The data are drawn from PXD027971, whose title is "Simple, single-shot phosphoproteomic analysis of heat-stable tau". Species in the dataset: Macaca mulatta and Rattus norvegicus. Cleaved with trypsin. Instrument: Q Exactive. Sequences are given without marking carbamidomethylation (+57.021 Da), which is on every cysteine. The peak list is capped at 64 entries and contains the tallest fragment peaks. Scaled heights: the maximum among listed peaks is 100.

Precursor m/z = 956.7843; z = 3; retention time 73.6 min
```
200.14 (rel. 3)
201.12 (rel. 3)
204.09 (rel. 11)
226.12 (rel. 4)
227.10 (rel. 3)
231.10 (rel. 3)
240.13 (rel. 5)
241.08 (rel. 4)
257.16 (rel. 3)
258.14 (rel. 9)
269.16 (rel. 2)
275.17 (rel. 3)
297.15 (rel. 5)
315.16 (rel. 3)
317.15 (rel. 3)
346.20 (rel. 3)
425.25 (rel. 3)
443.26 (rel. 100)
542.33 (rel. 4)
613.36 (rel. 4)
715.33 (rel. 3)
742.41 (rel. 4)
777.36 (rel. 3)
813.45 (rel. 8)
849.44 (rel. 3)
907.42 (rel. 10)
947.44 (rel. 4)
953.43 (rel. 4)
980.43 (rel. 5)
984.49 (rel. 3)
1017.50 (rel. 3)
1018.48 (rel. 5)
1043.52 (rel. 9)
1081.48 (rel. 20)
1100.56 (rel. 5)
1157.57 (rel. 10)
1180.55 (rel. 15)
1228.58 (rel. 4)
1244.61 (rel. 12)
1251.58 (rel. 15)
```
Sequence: TVEIHEENEVASGTQSGGTEAEAVPAQK, 99%
Formula: C118H190N34O49
Matched intensity: 74%
Order not shown by the fragments: T1-V2, E3-E9, S12-Q15, T19-E20, Q27-K28
Peak identities:
* 275.17 = y(2)
* 346.20 = y(3)
* 443.26 = y(4)
* 542.33 = y(5)
* 613.36 = y(6)
* 742.41 = y(7)
* 813.45 = y(8)
* 1043.52 = y(10)
* 1100.56 = y(11)
* 1157.57 = y(12)
* 1244.61 = y(13)
* 201.12 = b(2)
* 1081.48 = b(9)
* 1180.55 = b(10)
* 1251.58 = b(11)
* 257.16 = y(2)-H2O
* 258.14 = y(2)-NH3
* 425.25 = y(4)-H2O
* 231.10 = int TE
* 297.15 = int PAQ
* 317.15 = int TQS